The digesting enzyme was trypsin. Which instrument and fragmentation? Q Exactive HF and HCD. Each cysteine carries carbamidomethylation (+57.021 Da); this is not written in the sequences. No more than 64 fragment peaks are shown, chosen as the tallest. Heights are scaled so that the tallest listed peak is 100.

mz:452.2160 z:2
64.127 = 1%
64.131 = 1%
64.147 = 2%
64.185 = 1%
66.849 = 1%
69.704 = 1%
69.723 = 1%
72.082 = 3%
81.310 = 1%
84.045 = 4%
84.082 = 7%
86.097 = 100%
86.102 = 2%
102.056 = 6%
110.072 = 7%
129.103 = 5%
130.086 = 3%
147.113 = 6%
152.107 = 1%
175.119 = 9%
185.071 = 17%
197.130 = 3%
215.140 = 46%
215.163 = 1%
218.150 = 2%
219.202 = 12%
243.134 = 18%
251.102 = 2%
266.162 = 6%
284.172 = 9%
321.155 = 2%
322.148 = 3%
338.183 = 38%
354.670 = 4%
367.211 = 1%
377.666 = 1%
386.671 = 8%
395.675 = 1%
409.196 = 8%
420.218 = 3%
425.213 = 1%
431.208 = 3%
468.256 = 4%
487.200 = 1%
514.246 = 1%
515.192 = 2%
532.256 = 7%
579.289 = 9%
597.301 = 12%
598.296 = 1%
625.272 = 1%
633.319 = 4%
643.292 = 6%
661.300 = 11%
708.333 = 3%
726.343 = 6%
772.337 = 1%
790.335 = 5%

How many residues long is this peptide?
7 residues long.

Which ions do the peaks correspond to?
147.113 y1, 284.172 y2, 431.208 y3, 532.256 y4, 661.300 y5, 790.335 y6, 395.675 y6++, 243.134 b2, 129.103 y1-H2O, 130.086 y1-NH3, 266.162 y2-H2O, 367.211 y3-CH4SO, 468.256 y4-CH4SO, 514.246 y4-H2O, 597.301 y5-CH4SO, 643.292 y5-H2O, 322.148 y5-H2O++, 726.343 y6-CH4SO, 772.337 y6-H2O, 386.671 y6-H2O++, 215.140 a2, 420.218 p-CH4SO++, 515.192 internal ETM(ox)H, 84.045 immonium E-H2O, 84.082 immonium K-NH3, 86.097 immonium L/I, 102.056 immonium E, 110.072 immonium H

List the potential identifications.
LEETM(ox)HK
Chance of being right: 99%

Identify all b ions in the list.
b2.